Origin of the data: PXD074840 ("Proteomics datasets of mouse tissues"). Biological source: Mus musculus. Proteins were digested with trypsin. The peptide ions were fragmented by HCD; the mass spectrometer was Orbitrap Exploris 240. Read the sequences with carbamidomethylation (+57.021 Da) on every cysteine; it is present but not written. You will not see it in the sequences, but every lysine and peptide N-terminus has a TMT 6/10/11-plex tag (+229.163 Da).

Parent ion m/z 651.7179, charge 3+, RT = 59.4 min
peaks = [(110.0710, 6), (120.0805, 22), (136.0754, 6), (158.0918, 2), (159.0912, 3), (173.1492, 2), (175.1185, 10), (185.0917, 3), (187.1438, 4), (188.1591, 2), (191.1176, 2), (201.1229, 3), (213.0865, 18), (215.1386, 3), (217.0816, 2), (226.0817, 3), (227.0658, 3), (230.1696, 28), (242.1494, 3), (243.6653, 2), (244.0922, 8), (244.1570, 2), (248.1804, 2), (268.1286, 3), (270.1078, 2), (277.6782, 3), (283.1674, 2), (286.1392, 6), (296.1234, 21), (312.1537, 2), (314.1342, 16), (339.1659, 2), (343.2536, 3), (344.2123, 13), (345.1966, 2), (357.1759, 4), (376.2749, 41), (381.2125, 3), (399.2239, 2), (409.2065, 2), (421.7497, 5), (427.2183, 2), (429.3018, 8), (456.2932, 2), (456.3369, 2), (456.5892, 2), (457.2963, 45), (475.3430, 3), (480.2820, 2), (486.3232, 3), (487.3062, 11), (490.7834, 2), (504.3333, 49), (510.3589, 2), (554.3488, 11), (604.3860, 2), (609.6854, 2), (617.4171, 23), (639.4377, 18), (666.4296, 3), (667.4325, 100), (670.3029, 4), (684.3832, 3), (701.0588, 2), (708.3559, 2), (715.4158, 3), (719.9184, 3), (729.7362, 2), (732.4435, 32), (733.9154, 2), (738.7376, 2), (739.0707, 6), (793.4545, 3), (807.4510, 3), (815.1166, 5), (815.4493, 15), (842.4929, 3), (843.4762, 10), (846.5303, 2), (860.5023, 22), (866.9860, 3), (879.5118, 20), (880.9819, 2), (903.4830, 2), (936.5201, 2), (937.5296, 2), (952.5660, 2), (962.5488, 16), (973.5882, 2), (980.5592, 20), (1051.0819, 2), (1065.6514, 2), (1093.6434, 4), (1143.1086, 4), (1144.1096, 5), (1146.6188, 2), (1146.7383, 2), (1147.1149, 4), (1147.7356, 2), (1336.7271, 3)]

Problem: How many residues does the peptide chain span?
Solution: 13 amino acid residues.

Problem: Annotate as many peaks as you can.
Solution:
m/z 376.2749: y1 +K
m/z 504.3333: y2 +Q
m/z 617.4171: y3 +I
m/z 732.4435: y4 +D
m/z 860.5023: y5 +Q
m/z 973.5882: y6 +I
m/z 344.2123: b1 +N
m/z 457.2963: b2 +L
m/z 554.3488: b3 +P
m/z 667.4325: b4 +L
m/z 879.5118: b6 +PD
m/z 980.5592: b7 +T
m/z 1093.6434: b8 +I
m/z 1336.7271: b10 +QD
m/z 486.3232: y2-18
m/z 244.1570: y2-17^2
m/z 715.4158: y4-17
m/z 842.4929: y5-18
m/z 843.4762: y5-17
m/z 421.7497: y5-18^2
m/z 962.5488: b7-18
m/z 429.3018: a2
m/z 639.4377: a4
m/z 952.5660: a7
m/z 1065.6514: a8
m/z 185.0917: int. PD-28
m/z 187.1438: int. TI-28
m/z 213.0865: int. PD
m/z 215.1386: int. TI
m/z 217.0816: int. DT
m/z 242.1494: int. IQ
m/z 244.0922: int. QD
m/z 296.1234: int. PDT-18
m/z 314.1342: int. PDT
m/z 357.1759: int. IQD
m/z 427.2183: int. LPDT
m/z 670.3029: int. PDTIQD
m/z 230.1696: tag ion

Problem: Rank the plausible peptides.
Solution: NLPLPDTIQDIQK [99%]

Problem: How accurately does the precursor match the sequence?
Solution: The error is -1.5 ppm, given a calculated m/z of 651.7189.

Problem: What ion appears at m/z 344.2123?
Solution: m/z 344.2123, ion b1, the first residue (N), charge 1+.

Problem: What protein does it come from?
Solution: Solute carrier family 22 member 12 (Slc22a12, Q8CFZ5), residues 520 to 532.